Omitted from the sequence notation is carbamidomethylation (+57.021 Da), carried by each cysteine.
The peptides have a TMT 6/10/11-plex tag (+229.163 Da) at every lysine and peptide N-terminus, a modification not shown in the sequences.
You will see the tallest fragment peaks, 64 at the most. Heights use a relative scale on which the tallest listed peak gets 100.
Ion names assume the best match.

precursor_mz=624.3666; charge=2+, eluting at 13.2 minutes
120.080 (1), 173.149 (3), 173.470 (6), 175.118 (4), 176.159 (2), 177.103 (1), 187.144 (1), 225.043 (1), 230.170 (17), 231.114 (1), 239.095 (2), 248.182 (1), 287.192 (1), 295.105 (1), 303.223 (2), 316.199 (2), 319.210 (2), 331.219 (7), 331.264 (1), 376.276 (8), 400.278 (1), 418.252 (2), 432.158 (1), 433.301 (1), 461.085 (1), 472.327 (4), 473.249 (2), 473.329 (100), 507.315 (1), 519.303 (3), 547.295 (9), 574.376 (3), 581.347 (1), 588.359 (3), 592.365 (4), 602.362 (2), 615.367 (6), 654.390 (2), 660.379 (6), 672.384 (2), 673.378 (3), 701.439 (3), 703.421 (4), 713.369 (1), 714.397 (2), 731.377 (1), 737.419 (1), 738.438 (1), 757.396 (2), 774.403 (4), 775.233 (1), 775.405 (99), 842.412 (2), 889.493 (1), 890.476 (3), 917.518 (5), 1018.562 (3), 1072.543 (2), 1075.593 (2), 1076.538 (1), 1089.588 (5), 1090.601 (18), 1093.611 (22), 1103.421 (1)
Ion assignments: 376.276 is y1, 473.329 is y2, 588.359 is y3, 701.439 is y4, 917.518 is y6, 331.219 is b1, 418.252 is b2, 547.295 is b3, 660.379 is b4, 775.405 is b5, 757.396 is b5-18, 303.223 is a1, 519.303 is a3, 615.367 is precursor-18^2, 230.170 is cleaved tag
Likeliest peptide: TSELDPK
Confidence: probable
Other possibilities: none
Calculated monoisotopic mass: 1246.7175 Da; Precursor mass error: +0.9 ppm; Share of listed intensity explained: 67%; Bond coverage: 6 of 6; Source protein: Ribosomal protein (CHLRE_02g088900v5, A8I8Z4); Species: Chlamydomonas reinhardtii; Neutral mass: 1246.719 Da; Order not fixed by the main ion series: none

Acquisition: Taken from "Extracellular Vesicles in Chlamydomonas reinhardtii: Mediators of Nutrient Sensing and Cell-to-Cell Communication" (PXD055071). The sample material stems from Chlamydomonas reinhardtii. The study examines extracellular vesicles released by the green microalga Chlamydomonas reinhardtii at different growth stages and under nitrogen depletion. EV proteomes were compared across logarithmic growth, nitrogen depletion and plateau (stationary) stage cultures, each in triplicate. The sample: material: extracellular vesicles from culture medium. The peptides result from digestion with trypsin. Spectra were acquired by HCD fragmentation; the instrument was Orbitrap Fusion.